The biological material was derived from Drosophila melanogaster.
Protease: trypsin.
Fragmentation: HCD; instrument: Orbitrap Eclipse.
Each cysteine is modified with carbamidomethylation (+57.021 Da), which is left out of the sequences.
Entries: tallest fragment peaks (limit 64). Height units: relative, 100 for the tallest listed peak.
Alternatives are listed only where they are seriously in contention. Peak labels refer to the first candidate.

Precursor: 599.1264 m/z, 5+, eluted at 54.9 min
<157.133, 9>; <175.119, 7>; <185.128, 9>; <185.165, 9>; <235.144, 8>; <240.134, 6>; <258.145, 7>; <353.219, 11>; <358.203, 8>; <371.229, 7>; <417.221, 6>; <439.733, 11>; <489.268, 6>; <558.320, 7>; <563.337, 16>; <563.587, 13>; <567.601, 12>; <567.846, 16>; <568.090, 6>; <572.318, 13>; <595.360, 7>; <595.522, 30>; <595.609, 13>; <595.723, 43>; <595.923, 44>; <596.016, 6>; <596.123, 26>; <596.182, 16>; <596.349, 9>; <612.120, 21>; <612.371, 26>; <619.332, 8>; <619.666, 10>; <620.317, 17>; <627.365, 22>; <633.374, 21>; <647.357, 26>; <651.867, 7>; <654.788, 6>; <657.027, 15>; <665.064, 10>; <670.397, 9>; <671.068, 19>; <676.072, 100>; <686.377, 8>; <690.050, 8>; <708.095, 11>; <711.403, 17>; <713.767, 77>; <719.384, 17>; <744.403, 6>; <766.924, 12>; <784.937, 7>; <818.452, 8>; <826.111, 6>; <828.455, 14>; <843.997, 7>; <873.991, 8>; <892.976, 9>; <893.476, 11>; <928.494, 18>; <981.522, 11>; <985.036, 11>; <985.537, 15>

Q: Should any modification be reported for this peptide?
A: No, none to report.

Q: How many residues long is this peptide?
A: 24 residues long.

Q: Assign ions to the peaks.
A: [(175.119, "y1 +R"), (417.221, "y3 +NQ"), (647.357, "y10^2"), (711.403, "y11^2 +K"), (784.937, "y12^2 +F"), (828.455, "y13^2 +S"), (892.976, "y14^2 +E"), (928.494, "y15^2 +A"), (619.332, "y15^3"), (985.036, "y16^2 +L"), (657.027, "y16^3"), (690.050, "y17^3 +V"), (744.403, "y18^3 +Y"), (595.522, "precursor-H2O^5"), (595.723, "precursor-NH3^5"), (595.923, "precursor-NH3^5 M+1"), (596.123, "precursor-NH3^5 M+2"), (619.666, "y15^3 M+1"), (893.476, "y14^2 M+1"), (985.537, "y16^2 M+1")]

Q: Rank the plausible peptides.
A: EMKKPFYVLAESFKFSRLYPLNQR
Assignment confidence: firm, 98%

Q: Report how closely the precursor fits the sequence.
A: That is an error of +3.9 ppm, since the calculated m/z is 599.1241.

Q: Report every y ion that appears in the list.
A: y1, y3, y10, y11, y12, y13, y14, y15, y16, y17 and y18.

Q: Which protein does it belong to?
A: Translation initiation factor eIF2B subunit alpha (eIF2Balpha, Q9VAD4), residues 228 to 251.